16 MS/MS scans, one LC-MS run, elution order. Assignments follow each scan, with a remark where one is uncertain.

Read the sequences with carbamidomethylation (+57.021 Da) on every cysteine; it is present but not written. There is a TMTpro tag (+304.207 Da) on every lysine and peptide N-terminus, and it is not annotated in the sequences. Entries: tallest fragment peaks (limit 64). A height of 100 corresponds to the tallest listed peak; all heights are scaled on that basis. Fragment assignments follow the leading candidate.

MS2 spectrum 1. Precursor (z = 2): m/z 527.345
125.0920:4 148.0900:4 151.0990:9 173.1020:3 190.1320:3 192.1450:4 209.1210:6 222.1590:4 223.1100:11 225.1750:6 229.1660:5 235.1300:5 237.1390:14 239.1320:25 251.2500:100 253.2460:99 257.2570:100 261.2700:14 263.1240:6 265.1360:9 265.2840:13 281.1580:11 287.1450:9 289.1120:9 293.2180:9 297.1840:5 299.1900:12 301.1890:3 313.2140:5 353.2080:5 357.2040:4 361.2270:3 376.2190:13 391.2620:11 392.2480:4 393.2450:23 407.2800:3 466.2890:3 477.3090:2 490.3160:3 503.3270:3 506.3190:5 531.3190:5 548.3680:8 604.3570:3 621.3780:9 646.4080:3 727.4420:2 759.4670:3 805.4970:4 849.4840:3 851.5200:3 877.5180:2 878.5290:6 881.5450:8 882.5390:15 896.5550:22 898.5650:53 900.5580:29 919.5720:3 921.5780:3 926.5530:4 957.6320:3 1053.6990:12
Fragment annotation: none made
Top candidate: not identified
Precursor neutral mass: 1052.675 Da

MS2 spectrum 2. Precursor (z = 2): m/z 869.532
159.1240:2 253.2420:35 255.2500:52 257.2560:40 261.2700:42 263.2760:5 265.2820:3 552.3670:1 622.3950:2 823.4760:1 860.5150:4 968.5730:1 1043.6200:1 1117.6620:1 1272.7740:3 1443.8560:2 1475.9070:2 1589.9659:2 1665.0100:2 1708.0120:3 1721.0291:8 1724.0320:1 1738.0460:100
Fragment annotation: none made
Top candidate: none found
Precursor neutral mass: 1737.049 Da

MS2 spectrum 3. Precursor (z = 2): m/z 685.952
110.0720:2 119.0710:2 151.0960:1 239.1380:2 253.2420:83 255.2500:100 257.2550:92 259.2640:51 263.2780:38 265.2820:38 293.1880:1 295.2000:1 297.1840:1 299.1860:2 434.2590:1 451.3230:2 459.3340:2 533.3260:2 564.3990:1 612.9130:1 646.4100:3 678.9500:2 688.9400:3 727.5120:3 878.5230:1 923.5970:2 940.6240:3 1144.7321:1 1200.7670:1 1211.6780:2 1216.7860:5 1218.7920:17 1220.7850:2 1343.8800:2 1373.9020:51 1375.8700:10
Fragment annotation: none made
Top candidate: not identified
Precursor neutral mass: 1369.889 Da

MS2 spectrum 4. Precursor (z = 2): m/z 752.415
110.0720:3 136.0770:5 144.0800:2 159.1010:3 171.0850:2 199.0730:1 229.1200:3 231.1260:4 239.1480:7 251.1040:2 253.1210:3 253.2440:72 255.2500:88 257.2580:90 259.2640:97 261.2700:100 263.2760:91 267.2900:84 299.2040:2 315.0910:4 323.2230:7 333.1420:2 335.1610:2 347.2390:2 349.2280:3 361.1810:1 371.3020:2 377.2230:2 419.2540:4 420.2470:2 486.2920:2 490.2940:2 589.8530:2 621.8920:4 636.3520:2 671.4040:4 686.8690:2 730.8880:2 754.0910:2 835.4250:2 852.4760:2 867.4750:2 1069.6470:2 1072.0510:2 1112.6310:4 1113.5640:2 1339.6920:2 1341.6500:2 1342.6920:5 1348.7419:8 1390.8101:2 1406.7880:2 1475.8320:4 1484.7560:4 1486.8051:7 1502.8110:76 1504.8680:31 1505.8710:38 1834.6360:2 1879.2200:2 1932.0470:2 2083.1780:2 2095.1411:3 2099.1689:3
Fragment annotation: none made
Top candidate: not identified
Precursor neutral mass: 1502.815 Da

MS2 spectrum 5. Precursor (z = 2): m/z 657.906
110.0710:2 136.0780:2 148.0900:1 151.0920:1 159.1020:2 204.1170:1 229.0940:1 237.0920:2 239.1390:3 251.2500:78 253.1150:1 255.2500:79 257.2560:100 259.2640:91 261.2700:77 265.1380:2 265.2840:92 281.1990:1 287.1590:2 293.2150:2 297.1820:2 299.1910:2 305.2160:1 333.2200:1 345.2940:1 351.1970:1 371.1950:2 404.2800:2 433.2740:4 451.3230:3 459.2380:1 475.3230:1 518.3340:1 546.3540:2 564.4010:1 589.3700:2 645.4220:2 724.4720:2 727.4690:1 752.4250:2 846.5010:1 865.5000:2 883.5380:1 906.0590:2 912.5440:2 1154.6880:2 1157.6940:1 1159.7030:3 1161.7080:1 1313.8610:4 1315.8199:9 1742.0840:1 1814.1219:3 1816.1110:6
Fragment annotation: none made
Top candidate: unknown
Precursor neutral mass: 1313.797 Da

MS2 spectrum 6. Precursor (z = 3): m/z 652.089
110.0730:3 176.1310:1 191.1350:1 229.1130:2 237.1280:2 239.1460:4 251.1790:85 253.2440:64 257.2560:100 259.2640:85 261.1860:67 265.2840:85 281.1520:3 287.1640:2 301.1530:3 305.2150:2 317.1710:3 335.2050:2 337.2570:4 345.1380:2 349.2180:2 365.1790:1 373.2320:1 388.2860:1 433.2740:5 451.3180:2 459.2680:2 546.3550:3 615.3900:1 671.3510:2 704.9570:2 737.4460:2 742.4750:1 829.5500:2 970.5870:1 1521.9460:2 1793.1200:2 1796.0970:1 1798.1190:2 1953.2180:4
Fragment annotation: 451.3180 y1; 704.9570 y7(2+); 433.2740 b1; 546.3550 b2; 742.4750 b4; 970.5870 b6; 305.2150 whole tag
Top candidate: QLPVLDKTK [75%]
Precursor neutral mass: 1953.245 Da

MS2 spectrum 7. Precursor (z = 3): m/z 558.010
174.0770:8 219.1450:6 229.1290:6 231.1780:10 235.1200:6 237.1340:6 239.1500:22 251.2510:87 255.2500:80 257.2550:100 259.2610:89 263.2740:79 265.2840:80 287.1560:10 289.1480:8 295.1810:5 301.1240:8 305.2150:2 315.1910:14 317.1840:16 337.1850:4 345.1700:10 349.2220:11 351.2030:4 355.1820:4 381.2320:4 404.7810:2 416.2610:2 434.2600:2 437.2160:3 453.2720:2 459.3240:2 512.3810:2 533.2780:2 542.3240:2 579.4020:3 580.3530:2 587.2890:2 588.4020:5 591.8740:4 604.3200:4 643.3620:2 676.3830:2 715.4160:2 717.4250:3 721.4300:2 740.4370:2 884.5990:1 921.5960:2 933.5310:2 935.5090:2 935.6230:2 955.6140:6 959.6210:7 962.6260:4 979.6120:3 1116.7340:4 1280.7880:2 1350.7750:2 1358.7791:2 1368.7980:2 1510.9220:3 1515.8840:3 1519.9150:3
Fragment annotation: 604.3200 y5; 935.5090 y8; 404.7810 b2(2+); 955.6140 b3; 591.8740 b5(2+); 587.2890 y5-NH3; 305.2150 whole tag
Top candidate: KAFLNAIMR [60%]
Precursor neutral mass: 1671.008 Da

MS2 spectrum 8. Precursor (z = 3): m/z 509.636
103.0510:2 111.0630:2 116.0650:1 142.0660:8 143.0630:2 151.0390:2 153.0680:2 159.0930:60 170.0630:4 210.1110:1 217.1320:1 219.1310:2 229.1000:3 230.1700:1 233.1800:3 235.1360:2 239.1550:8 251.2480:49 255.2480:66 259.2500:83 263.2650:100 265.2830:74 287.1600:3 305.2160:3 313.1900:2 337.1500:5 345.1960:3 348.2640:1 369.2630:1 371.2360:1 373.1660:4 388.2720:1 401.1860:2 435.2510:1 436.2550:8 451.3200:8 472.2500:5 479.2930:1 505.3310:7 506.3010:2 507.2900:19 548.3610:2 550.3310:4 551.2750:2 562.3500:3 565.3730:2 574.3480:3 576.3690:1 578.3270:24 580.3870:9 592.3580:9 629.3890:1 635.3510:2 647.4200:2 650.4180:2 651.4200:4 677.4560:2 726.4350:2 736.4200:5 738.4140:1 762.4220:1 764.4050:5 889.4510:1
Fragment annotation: 451.3200 y1; 650.4180 y3; 436.2550 b1; 507.2900 b2; 578.3270 b3; 764.4050 b4; 562.3500 y2-NH3; 479.2930 a2; 550.3310 a3; 159.0930 immonium W; 305.2160 whole tag
Top candidate: MAAWLAQK [70%]
Precursor neutral mass: 1525.886 Da

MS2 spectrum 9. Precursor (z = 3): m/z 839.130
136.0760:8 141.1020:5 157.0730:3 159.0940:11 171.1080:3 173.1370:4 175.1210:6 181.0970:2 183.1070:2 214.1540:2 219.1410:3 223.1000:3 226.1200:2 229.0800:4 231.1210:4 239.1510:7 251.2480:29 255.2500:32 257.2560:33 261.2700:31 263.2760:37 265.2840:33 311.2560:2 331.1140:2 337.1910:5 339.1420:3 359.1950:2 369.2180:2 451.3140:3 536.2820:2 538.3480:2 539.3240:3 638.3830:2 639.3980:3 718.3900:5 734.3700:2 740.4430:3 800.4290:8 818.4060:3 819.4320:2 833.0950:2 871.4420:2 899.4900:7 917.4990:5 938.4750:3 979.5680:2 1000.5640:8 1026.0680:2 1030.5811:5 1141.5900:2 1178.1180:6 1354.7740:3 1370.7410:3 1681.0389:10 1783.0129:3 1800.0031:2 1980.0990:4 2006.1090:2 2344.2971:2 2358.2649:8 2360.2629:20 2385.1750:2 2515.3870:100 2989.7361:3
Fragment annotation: 175.1210 y1; 226.1200 y3(2+); 718.3900 y6; 1980.0990 y18; 1026.0680 y19(2+); 536.2820 b2; 734.3700 b4; 899.4900 b14(2+); 1141.5900 b9-H2O; 2515.3870 prec
Top candidate: CAPTPAGLSLQLQRPAVFER [70%]
Precursor neutral mass: 2514.368 Da

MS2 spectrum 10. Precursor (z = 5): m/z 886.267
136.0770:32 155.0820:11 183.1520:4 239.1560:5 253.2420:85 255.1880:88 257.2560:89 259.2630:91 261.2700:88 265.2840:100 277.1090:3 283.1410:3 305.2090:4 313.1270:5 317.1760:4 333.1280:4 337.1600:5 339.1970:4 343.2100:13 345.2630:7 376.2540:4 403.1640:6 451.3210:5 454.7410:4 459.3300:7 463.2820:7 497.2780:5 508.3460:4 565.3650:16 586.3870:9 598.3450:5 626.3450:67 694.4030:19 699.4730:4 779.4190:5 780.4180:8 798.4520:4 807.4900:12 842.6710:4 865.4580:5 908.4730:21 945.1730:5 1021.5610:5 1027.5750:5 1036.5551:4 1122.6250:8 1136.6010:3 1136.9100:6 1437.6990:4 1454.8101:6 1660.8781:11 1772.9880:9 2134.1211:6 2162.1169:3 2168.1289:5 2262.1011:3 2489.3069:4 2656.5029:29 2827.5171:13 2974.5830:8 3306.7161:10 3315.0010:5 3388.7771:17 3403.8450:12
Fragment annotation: none made
Top candidate: no peptide assigned
Precursor neutral mass: 4426.299 Da

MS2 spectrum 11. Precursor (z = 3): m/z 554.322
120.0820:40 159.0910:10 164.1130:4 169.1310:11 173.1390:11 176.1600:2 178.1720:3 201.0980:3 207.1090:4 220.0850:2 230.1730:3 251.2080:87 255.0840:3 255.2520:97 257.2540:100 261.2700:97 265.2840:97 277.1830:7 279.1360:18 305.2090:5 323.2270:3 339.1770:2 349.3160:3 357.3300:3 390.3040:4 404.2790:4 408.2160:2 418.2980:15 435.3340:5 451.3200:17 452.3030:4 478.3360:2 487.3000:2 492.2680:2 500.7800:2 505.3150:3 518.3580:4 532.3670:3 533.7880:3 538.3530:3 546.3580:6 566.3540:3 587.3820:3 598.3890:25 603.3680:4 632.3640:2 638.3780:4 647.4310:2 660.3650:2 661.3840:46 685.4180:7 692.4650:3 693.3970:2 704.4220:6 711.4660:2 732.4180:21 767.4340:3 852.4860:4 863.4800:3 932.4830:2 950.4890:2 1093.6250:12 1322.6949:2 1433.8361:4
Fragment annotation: 451.3200 y1; 598.3890 y2; 711.4660 y3; 418.2980 b1; 546.3580 b2; 661.3840 b3; 732.4180 b4; 950.4890 b6; 932.4830 b6-H2O; 390.3040 a1; 518.3580 a2; 704.4220 a4; 120.0820 immonium F
Top candidate: LQDAMSIFK [95%]
PTMs: only the fixed ones
Elemental formula: C63[13C]14H127N13[15N]4O20S
Backbone bonds with an ion: 7 of 8
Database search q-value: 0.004
Precursor neutral mass: 1659.944 Da
Order not fixed by the main ion series: M5-S6

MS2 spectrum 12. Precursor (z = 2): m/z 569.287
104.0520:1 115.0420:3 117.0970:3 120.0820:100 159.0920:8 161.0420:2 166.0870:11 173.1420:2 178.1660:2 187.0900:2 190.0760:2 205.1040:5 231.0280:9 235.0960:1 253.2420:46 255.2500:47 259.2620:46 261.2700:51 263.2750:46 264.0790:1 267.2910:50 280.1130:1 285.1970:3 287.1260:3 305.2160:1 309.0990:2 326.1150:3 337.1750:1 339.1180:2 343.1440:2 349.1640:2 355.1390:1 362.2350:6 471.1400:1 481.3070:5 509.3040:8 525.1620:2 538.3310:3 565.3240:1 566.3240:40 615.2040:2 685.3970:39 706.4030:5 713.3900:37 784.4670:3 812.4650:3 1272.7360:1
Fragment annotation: none made
Top candidate: none found
Precursor neutral mass: 1136.559 Da

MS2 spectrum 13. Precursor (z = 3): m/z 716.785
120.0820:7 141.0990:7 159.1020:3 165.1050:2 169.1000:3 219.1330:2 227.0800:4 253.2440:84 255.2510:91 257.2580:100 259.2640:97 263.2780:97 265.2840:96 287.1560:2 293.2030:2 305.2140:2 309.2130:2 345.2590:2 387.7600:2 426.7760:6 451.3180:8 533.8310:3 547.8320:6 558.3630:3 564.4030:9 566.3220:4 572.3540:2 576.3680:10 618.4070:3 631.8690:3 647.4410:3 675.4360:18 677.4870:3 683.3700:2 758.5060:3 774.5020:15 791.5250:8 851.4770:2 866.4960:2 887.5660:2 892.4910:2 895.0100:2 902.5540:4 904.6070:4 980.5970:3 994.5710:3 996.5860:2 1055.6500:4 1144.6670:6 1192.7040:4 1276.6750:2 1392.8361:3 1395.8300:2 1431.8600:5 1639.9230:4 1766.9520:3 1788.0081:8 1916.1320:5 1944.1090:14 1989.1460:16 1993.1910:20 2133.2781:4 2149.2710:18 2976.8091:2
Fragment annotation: none made
Top candidate: no peptide assigned
Precursor neutral mass: 2147.333 Da

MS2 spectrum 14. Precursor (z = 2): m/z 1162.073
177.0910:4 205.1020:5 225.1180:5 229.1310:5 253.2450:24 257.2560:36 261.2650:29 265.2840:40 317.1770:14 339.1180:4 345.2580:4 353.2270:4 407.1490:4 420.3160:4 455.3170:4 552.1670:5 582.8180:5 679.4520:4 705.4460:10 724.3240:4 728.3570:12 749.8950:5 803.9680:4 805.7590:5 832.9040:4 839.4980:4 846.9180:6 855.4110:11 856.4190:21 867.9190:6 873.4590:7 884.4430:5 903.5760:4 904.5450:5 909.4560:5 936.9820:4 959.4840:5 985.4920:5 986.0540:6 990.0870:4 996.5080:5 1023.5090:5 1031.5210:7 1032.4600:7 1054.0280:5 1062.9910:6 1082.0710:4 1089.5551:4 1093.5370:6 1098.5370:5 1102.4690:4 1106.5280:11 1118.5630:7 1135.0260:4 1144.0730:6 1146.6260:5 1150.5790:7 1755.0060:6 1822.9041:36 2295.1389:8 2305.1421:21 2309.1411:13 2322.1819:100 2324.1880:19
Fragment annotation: none made
Top candidate: unknown
Precursor neutral mass: 2322.131 Da

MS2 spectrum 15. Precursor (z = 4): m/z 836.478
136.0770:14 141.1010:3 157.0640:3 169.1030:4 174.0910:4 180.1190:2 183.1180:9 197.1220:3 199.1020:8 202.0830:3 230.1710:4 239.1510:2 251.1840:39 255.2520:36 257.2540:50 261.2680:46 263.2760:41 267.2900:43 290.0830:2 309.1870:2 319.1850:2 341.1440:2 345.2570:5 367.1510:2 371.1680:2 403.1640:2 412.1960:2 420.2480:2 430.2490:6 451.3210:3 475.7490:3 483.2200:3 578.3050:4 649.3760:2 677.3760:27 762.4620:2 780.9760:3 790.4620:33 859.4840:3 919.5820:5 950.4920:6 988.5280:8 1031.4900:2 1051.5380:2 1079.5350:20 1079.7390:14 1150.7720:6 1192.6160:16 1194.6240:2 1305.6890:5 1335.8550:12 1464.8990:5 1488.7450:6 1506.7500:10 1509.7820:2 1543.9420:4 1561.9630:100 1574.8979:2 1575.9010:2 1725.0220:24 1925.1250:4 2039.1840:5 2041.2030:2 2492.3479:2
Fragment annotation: none made
Top candidate: no confident match
Precursor neutral mass: 3341.883 Da
A peptide near this m/z would explain some peaks: DGTVLCELINSLYPEGQAPVKK, charge 4, m/z 836.72; its peaks: 451.3210 y1; 677.3760 b4; 790.4620 b5; 950.4920 b6; 1079.5350 b7; 1079.7390 y4; 1192.6160 b8; 1335.8550 y7; 1464.8990 y8; 1561.9630 y9; 1725.0220 y10; 1925.1250 y12; 2039.1840 y13

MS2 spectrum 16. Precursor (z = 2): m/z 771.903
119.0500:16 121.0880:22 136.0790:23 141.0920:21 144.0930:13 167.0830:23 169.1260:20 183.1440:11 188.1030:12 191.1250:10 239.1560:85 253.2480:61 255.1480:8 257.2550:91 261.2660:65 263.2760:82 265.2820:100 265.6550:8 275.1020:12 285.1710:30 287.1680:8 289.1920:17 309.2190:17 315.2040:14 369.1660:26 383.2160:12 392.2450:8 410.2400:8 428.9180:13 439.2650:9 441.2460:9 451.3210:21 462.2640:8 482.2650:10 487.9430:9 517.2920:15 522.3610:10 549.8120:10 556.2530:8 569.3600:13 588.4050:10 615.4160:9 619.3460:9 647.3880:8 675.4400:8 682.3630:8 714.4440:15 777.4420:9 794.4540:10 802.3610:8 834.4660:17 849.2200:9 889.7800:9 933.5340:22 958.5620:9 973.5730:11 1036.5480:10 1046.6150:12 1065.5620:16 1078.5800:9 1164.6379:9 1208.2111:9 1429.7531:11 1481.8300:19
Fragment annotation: none made
Top candidate: unknown
Precursor neutral mass: 1541.791 Da

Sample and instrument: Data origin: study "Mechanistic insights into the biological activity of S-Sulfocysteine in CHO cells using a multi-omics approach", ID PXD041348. The origin of the sample is Cricetulus griseus. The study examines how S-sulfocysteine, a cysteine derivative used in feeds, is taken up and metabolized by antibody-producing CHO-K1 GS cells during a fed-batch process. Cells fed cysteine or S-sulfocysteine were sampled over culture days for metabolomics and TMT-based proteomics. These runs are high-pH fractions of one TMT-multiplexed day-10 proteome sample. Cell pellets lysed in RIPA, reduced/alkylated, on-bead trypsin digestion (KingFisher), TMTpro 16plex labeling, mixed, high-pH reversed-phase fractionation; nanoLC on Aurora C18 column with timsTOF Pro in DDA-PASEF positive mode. Experimental condition: run type: fraction series; strain: CHO-K1 GS; material: cells; extract: tryptic peptides, high pH reversed-phase fraction; fraction: fraction 4. Cleaved with trypsin. The measurements were made on timsTOF Pro.